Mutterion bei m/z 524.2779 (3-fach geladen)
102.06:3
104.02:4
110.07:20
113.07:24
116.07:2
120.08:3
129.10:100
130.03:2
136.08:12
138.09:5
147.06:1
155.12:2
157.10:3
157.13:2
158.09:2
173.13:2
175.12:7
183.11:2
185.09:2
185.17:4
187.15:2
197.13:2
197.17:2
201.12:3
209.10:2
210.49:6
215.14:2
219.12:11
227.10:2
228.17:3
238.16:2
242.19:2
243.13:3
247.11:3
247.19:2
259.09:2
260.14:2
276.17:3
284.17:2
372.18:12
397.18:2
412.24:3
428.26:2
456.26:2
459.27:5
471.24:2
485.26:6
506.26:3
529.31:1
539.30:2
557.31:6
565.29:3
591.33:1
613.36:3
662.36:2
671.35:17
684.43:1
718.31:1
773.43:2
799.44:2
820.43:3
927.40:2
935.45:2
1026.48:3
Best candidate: none found

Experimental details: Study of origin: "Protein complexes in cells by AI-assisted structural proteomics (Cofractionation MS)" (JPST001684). The origin of the sample is Bacillus subtilis subsp. subtilis str. 168. Sample details: strain: 168. Enzymatic digestion was performed using trypsin. Acquisition instrument: Q Exactive.